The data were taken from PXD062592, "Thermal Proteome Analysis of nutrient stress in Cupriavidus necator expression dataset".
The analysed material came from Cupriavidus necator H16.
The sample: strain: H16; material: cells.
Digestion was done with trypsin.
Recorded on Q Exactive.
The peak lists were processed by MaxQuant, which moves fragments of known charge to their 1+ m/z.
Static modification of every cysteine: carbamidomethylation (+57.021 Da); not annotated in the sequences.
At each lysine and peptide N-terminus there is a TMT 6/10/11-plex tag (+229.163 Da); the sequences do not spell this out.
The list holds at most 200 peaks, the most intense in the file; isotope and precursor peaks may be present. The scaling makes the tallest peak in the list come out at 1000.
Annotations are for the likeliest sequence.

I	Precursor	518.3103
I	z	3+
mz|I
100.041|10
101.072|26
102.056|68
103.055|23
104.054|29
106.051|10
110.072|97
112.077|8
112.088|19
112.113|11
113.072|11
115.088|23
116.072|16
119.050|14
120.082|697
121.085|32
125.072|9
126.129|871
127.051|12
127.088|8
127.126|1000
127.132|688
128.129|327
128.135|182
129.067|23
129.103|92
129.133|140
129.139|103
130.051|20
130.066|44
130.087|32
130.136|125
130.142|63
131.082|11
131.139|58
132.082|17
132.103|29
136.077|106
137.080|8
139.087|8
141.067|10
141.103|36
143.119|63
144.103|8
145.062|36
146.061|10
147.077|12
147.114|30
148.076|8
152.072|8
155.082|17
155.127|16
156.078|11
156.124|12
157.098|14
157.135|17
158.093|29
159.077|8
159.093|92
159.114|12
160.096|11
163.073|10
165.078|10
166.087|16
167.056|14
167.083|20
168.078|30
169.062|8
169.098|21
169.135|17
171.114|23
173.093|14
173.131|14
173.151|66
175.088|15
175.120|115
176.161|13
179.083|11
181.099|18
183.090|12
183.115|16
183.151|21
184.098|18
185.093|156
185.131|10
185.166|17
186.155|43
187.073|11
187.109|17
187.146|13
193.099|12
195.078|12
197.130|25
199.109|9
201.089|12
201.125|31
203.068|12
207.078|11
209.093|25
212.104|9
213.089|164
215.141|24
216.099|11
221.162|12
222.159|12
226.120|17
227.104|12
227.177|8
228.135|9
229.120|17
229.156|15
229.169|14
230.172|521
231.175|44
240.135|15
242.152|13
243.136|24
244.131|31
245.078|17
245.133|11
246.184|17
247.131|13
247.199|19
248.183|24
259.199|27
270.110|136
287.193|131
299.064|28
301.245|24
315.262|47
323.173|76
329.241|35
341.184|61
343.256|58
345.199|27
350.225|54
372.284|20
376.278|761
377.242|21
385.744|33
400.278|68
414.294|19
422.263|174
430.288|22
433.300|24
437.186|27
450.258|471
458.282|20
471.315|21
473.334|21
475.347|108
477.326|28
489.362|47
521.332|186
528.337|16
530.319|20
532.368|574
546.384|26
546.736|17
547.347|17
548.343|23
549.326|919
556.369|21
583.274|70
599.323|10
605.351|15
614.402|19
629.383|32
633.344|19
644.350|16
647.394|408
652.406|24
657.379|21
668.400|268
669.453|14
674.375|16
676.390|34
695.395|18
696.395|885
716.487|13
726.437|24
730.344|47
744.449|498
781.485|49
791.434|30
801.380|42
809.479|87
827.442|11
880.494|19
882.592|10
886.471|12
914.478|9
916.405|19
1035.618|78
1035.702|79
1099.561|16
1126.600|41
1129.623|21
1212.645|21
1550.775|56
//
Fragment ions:
376.28 y1+ +K
475.35 y2+ +V
532.37 y3+ +G
647.39 y4+ +D
744.45 y5+ +P
287.19 b1+ +G
450.26 b2+ +Y
549.33 b3+ +V
696.40 b4+ +F
809.48 b5+ +I
629.38 y4-H2O+
726.44 y5-H2O+
259.20 a1+
422.26 a2+
521.33 a3+
668.40 a4+
781.49 a5+
129.10 internal GV-CO
157.10 internal GV
185.09 internal PD-CO
213.09 internal PD
270.11 internal PDG
120.08 Imm-F
136.08 Imm-Y
230.17 intact tag
126.13 reporter ion
127.13 reporter ion
127.13 reporter ion
128.13 reporter ion
128.14 reporter ion
129.13 reporter ion
129.14 reporter ion
130.14 reporter ion
130.14 reporter ion
131.14 reporter ion
121.09 Imm-F iso1
137.08 Imm-Y iso1
231.18 intact tag iso1
Candidates:
#1 GYVFIPDGVK, probability 99%
Formula: C69[13C]8H119N13[15N]2O18
Calculated mass: 1551.9067 Da
Error: +1.6 ppm
Share of listed intensity explained: 74%
Cleavage: one end was not made by the enzyme
Order not shown by the fragments: none